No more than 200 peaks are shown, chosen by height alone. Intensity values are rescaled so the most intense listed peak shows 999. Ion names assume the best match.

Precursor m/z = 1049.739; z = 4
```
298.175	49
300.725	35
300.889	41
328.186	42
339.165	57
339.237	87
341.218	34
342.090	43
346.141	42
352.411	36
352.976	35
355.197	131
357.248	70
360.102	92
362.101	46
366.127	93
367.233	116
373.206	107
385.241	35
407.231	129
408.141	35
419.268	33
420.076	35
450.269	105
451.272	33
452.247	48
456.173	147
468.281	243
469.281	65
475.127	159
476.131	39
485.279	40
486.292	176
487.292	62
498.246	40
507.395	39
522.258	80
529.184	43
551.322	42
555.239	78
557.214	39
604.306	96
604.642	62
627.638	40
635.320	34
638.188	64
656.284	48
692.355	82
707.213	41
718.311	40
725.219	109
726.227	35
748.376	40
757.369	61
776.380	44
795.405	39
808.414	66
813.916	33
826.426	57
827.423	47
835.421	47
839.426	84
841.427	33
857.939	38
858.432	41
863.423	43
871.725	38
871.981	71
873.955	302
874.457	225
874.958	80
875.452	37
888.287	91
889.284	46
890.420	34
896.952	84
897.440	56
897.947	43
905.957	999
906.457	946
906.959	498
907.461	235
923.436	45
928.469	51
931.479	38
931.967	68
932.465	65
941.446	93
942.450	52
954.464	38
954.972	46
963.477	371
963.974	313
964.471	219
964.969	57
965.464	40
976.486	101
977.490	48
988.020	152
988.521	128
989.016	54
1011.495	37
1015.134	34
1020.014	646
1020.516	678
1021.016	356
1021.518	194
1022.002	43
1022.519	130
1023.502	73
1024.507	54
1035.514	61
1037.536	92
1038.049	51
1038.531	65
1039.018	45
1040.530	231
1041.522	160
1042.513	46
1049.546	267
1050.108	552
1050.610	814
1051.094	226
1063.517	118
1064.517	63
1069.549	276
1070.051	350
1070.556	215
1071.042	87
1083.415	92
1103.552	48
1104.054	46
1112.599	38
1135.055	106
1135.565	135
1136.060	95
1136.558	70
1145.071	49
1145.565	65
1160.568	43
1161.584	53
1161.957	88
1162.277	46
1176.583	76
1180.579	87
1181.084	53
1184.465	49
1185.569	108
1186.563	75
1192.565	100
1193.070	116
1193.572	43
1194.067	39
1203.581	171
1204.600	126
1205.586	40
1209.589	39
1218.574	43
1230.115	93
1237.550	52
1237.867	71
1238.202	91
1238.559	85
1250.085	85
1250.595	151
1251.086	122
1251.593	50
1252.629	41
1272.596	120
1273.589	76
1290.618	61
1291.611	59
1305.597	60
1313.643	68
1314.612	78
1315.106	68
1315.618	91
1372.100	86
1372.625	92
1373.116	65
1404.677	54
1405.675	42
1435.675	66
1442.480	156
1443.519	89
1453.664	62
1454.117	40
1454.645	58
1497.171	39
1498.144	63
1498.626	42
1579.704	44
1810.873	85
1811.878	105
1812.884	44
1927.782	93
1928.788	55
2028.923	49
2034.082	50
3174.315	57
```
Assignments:
905.957	y_16++
906.457	y_16++ isotope
1020.516	y_18++ isotope
1020.014	y_18++
906.959	y_16++ 2nd isotope
963.477	y_17++
1021.016	y_18++ 2nd isotope
1070.051	y_19++ isotope
963.974	y_17++ isotope
873.955	y_16-CH4SO++
1069.549	y_19++
468.281	b_5-H2O+
907.461	y_16++ 3rd isotope
1040.530	b_11+
874.457	y_16-CH4SO++ isotope
964.471	y_17++ 2nd isotope
1070.556	y_19++ 2nd isotope
1021.518	y_18++ 3rd isotope
486.292	b_5+
1203.581	b_12+
475.127	int. DEDD
1250.595	y_22++ isotope
456.173	int. PDGAD
1135.565	y_20++ isotope
407.231	y_3+
1251.086	y_22++ 2nd isotope
1272.596	b_13-H2O+
1063.517	y_9+
367.233	b_4-H2O+
1193.070	y_21++ isotope
1185.569	b_12-H2O+
373.206	int. GTIT
1135.055	y_20++
1811.878	y_16+ isotope
976.486	y_8+
1192.565	y_21++
604.306	y_16+++
1136.060	y_20++ 2nd isotope
1927.782	b_18+
366.127	int. SYD
941.446	b_10+
360.102	int. DED
1315.618	y_23++ 2nd isotope
1372.100	y_24++
1810.873	y_16+
1250.085	y_22++
839.426	y_7+
896.952	y_16-H2O++
692.355	y_6+
522.258	y_4+
874.958	y_16-CH4SO++ 2nd isotope
1314.612	y_23++
555.239	int. PDGADV
1176.583	y_10+
1186.563	b_12-H2O+ isotope
1136.558	y_20++ 3rd isotope
357.248	a_4+
1315.106	y_23++ isotope
1313.643	y_11+
808.414	b_9-H2O+
1435.675	b_14-H2O+
469.281	b_5-H2O+ isotope
1064.517	y_9+ isotope
604.642	y_16+++ isotope
1453.664	b_14+
487.292	b_5+ isotope
1290.618	b_13+
757.369	y_13++
1305.597	y_23-H2O++
1291.611	b_13+ isotope
826.426	b_9+
964.969	y_17++ 3rd isotope
897.440	y_16-NH3++
1928.788	b_18+ isotope
942.450	b_10+ isotope
1237.550	y_33+++
1251.593	y_22++ 3rd isotope
298.175	int. PSL
977.490	y_8+ isotope
827.423	b_9+ isotope
362.101	int. DDM
954.972	y_17-H2O++ isotope
923.436	b_10-H2O+
1812.884	y_16+ 2nd isotope
1193.572	y_21++ 2nd isotope
342.090	int. DED-H2O
897.947	y_16-NH3++ isotope
328.186	int. VLD
346.141	int. DMV
748.376	y_13-H2O++
1194.067	y_21++ 3rd isotope
1497.171	y_26++
476.131	int. DEDD isotope
954.464	y_17-H2O++
1112.599	y_10-CH4SO+
1011.495	y_18-NH3++
408.141	int. YDE
385.241	b_4+
813.916	y_14++
Candidate: LGTITPDGADVYSYDEDDMVLDPSLAEHLSHFGIDM(ox)LK [firm, 98%]
Modifications: oxidation on M36 | Elemental formula: C184H279N43O65S2 | Intensity explained: 64% | Bond coverage: 26 of 37 | Protein's organism: Homo sapiens | Precursor neutral mass: 4194.927 Da | Residues the ladder does not order: L1-I4, P6-A9, P23-S24, A26-E27, G33-I34, M36-K38

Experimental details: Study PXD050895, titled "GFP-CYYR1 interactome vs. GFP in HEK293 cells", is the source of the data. Sample: Homo sapiens. Digestion of the proteins employed trypsin. MS instrument: Q Exactive HF-X | fragmentation: HCD.